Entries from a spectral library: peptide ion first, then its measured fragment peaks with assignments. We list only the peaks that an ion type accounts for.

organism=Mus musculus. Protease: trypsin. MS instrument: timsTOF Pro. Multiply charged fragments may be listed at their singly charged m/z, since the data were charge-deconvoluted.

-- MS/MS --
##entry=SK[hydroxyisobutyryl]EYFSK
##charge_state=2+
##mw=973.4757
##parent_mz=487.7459
#mass,abundance,label
974.484,60,parent
887.452,22,y6
869.441,2,y6-18
828.383,1,b6
741.347,3,b5
723.335,2,b5-18
713.350,1,a5
673.319,100,y5
655.308,15,y5-18
594.277,5,b4
576.271,1,b4-18
544.277,20,y4
526.264,1,y4-18
507.245,1,internal K[hydroxyisobutyryl]EY
440.183,2,internal EYF
435.226,2,y6-18(2+)
431.215,11,b3
413.205,3,b3-18
381.214,9,y3
344.183,3,internal K[hydroxyisobutyryl]E
302.171,8,b2
284.163,3,b2-18
274.176,3,a2
234.145,2,y2
Confidence in the match: 90%

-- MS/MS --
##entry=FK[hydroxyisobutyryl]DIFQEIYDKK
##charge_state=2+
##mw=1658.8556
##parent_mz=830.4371
#mass,abundance,label
1659.862,100,parent
1512.782,2,y11
1298.662,4,y10
1183.625,2,y9
1107.580,2,b8
1070.558,3,y8
590.322,2,b4
477.234,4,b3
362.206,2,b2
275.210,2,y2
Confidence in the match: 90%